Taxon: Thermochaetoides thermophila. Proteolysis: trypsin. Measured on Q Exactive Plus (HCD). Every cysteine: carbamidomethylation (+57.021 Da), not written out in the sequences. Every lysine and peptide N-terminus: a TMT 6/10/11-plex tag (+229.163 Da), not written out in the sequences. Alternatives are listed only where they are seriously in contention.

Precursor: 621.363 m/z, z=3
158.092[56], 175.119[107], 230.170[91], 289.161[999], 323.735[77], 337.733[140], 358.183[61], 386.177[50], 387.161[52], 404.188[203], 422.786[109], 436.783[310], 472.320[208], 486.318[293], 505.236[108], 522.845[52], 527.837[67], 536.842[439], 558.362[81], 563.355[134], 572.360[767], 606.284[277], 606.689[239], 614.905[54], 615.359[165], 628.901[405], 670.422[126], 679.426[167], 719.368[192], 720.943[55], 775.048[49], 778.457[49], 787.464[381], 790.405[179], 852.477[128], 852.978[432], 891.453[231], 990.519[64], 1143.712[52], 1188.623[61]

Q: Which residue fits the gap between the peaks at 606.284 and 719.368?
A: Gap of 113.084 observed, consistent with residue mass 113.084 for leucine or isoleucine (L/I).

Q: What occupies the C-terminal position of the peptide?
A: R (arginine).

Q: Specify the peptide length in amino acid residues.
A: 14 residues in total.

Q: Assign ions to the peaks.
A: y1-NH3 = 158.09, y1 = 175.12, tag ion = 230.17, y3 = 289.16, b2²⁺ = 337.73, y4-H2O = 386.18, y4-NH3 = 387.16, y4 = 404.19, b4²⁺ = 436.78, b5²⁺ = 486.32, y5 = 505.24, b6-H2O²⁺ = 527.84, b6²⁺ = 536.84, b7-H2O²⁺ = 563.36, b7²⁺ = 572.36, y6 = 606.28, prec-H2O³⁺ = 615.36, b8²⁺ = 628.90, b9-H2O²⁺ = 670.42, b9²⁺ = 679.43, y7 = 719.37, b10-H2O²⁺ = 720.94, b11-H2O²⁺ = 778.46, b11²⁺ = 787.46, y8 = 790.41, y9 = 891.45, y10 = 990.52, b7 = 1143.71, y12 = 1188.62

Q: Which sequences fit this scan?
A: KSPTVTAITTN(+0.98)GGR
Match confidence: 0.99

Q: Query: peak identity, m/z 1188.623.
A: m/z: 1188.623 | Ion: y12 | Description: the last 12 residues (PTVTAITTNGGR), charge 1+

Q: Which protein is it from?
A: Small conjugating protein ligase-like protein (CTHT_0009500, G0S0C2, Chaetomium thermophilum), residues 65 to 78.